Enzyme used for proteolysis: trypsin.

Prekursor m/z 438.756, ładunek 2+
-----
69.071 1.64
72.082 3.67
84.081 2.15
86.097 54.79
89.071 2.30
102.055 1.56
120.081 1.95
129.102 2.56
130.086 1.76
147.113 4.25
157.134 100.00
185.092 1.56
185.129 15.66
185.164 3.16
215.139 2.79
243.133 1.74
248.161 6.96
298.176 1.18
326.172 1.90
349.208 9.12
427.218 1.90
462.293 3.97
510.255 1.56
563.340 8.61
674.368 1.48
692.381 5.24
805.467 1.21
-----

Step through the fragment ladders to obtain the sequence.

At charge 2+, a precursor m/z of 438.756 gives a neutral mass of 875.497 Da.

y ions, from the C-terminus, starting at water plus a proton (19.018):
y1 147.113: +128.095 = K
y2 248.161: +101.048 = T
y3 349.208: +101.047 = T
y4 462.293: +113.085 = L/I
y5 563.340: +101.047 = T
y6 692.381: +129.041 = E
y7 805.467: +113.086 = L/I
Subtracting the last y ion from MH+: 71.04 = A

Calculated mass 875.496 Da; matched peptide AIETLTTK. The mass differences alone cannot distinguish L from I.

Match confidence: 99%
Marked peaks: 157.134 -> a2+; 86.097 -> imm(L/I); 185.129 -> b2+; 349.208 -> y3+; 563.340 -> y5+; 248.161 -> y2+; 692.381 -> y6+; 147.113 -> y1+; 462.293 -> y4+; 215.139 -> internal TL; 129.102 -> y1-H2O+; 84.081 -> imm(K-NH3); 130.086 -> y1-NH3+; 243.133 -> internal IE; 102.055 -> imm(E); 674.368 -> y6-H2O+; 805.467 -> y7+